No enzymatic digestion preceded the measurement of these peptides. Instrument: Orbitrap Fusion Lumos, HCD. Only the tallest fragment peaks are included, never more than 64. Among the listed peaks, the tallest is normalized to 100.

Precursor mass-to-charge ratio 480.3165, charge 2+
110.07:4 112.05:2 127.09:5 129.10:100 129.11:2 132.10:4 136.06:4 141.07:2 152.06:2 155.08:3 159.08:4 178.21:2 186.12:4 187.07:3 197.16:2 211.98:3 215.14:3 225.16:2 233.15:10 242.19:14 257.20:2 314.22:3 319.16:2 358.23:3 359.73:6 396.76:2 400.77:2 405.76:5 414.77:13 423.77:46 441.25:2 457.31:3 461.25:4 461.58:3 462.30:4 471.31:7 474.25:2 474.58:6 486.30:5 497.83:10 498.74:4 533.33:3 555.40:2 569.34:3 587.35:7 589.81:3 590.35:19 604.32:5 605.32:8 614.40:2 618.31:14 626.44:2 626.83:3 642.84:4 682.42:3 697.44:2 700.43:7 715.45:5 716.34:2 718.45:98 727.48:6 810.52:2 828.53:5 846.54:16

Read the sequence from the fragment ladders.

The 2+ precursor at m/z 480.3165 corresponds to a neutral mass of 958.618 Da.

y ions: C-terminus first, starting mass water plus a proton (19.018):
y1 132.10: +113.08 = L/I
y2 233.15: +101.05 = T
y 533.33: +300.18 = a gap (residues unknown)
y 590.35: +57.02 = G
y 718.45: +128.10 = K
y 846.54: +128.09 = K
The whole peptide (MH+) lies 113.09 above the last y ion, matching L/I

Series: b; read from: N-terminus; start: a proton (1.007):
b2 242.19: +241.18 = a mass that would fit K + L/I
b 555.40: +313.21 = a gap (residues unknown)
b 626.44: +71.04 = A
b 727.48: +101.04 = T
b 828.53: +101.05 = T
Beyond the last b ion, up to the whole peptide (MH+, less water): 113.09 = L/I

From b 555.40, y 533.33 and the neutral mass: 128.10 = K

Matched to IKKGKATTI, 958.618 Da calc. Telling L from I takes more than these masses.

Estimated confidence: very high
Peak identities: 718.45 y7; 423.77 y8²⁺; 590.35 y6; 846.54 y8; 242.19 b2; 414.77 b8²⁺; 233.15 y2; 471.31 prec-H2O²⁺; 700.43 y7-H2O; 727.48 b7; 359.73 y7²⁺; 405.76 b8-H2O²⁺; 828.53 b8; 186.12 int. KG; 132.10 y1; 314.22 int. KKG; 215.14 y2-H2O; 533.33 y5; 225.16 b2-NH3; 257.20 int. KK; 555.40 b5; 626.44 b6; 810.52 b8-H2O